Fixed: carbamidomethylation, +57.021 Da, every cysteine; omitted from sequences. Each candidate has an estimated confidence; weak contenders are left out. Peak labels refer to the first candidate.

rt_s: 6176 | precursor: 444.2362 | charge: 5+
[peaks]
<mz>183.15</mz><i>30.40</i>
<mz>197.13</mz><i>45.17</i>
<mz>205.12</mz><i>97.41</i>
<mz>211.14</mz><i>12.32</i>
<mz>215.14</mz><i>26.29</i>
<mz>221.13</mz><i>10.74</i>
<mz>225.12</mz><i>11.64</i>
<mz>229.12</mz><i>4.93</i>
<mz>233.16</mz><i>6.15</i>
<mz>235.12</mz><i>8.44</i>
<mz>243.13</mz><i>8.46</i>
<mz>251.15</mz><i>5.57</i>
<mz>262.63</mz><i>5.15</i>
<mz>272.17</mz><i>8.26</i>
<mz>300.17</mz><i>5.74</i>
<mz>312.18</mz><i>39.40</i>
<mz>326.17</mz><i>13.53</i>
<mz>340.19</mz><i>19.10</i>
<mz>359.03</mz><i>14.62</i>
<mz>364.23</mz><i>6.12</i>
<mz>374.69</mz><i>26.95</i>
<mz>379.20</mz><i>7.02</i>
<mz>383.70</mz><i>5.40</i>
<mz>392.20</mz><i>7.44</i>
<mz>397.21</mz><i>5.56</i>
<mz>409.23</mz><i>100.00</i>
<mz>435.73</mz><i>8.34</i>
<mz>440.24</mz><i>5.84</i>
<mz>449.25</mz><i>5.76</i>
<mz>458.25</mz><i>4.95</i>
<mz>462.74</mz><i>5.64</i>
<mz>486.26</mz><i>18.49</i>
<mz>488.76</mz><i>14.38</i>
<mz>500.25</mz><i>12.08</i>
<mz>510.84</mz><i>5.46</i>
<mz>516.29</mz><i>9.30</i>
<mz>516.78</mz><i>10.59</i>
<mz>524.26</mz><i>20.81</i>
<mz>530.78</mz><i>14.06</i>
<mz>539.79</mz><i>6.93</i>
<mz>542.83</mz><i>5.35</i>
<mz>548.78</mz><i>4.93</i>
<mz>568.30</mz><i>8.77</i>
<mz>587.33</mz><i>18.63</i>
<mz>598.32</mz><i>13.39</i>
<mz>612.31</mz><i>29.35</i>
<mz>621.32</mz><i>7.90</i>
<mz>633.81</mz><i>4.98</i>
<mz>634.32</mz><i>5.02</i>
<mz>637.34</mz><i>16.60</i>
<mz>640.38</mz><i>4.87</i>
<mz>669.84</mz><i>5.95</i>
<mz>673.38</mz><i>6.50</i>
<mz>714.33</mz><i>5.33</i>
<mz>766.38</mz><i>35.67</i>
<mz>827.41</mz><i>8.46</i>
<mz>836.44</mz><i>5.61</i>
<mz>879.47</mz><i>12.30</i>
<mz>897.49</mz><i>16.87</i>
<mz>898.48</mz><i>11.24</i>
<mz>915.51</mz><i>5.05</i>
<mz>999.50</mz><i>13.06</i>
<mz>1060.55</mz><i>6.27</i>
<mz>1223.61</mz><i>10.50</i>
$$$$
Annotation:
- internal PI-28, 183.15
- y3^2, 205.12
- internal PI, 211.14
- a2, 215.14
- b2-18, 225.12
- internal ID, 229.12
- internal PH, 235.12
- b2, 243.13
- internal LH, 251.15
- y4^2, 262.63
- y2, 312.18
- internal IDP, 326.17
- internal PIE, 340.19
- internal LLH, 364.23
- y6-18^2, 374.69
- y6^2, 383.70
- y3-17, 392.20
- b4-18, 397.21
- y3, 409.23
- b8-18^2, 449.25
- b8^2, 458.25
- y8^2, 488.76
- y4, 524.26
- b9-18^2, 530.78
- b9^2, 539.79
- internal PIEID, 568.30
- b10-18^2, 612.31
- b10^2, 621.32
- y5, 637.34
- b11^2, 669.84
- y6, 766.38
- y7, 879.47
- b8-18, 897.49
- b8, 915.51
- b9-18, 1060.55
- b10-18, 1223.61
Potential peptides:
1. ELTALLHHYYPIEIDPHR, 99%
Chemical formula: C103H153N27O28
Monoisotopic mass: 2216.1378 Da
Matched intensity: 70%
Protein: 7-methylguanosine phosphate-specific 5'-nucleotidase (NT5C3B, Q969T7)
Taxon: Homo sapiens
Order not fixed by the main ion series: E1-L2, T3-H8, H17-R18

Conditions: Sample organism: Homo sapiens. Proteolysis was carried out with trypsin. Fragmented using HCD.